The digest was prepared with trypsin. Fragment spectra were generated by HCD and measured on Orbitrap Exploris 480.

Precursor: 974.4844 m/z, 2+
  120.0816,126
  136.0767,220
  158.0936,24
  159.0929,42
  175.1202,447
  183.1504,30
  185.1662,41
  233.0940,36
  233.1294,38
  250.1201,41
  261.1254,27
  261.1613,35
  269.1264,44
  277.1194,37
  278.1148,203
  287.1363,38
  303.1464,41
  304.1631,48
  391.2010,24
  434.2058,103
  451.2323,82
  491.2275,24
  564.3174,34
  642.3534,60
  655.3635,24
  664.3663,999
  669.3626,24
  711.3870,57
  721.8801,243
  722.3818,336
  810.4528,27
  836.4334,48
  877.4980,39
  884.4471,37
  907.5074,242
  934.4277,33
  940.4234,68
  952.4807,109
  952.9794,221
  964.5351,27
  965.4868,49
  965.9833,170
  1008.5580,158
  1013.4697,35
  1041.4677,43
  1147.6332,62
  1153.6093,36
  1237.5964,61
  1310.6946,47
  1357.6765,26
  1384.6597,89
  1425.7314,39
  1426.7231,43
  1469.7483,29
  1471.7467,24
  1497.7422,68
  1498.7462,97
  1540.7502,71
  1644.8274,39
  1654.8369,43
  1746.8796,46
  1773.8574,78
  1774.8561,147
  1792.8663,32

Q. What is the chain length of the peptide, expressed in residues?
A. A total of 15 residues.

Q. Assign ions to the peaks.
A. immonium F at 120.0816; immonium Y at 136.0767; y1-NH3 at 158.0936; y1 at 175.1202; a2 at 250.1201; internal FI at 261.1613; internal FE at 277.1194; b2 at 278.1148; y2-NH3 at 287.1363; y2 at 304.1631; b3 at 391.2010; y3-NH3 at 434.2058; y3 at 451.2323; y4 at 564.3174; y10-H2O++ at 655.3635; y10++ at 664.3663; y5 at 711.3870; y11++ at 721.8801; y11++ 13C at 722.3818; y6 at 810.4528; y14-NH3++ at 884.4471; y7 at 907.5074; b7 at 940.4234; parent-H2O++ at 965.4868; parent-NH3++ at 965.9833; y8 at 1008.5580; a8 at 1013.4697; b8 at 1041.4677; y9-NH3 at 1147.6332; b10 at 1237.5964; y10-NH3 at 1310.6946; b11 at 1384.6597; y11-NH3 at 1425.7314; y11-NH3 13C at 1426.7231; a12 at 1469.7483; b12 at 1497.7422; b12 13C at 1498.7462; y12-NH3 at 1540.7502; b13 at 1644.8274; b14 at 1773.8574; b14 13C at 1774.8561

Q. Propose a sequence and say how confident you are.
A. YNLDDYRTPVFIFER (99%)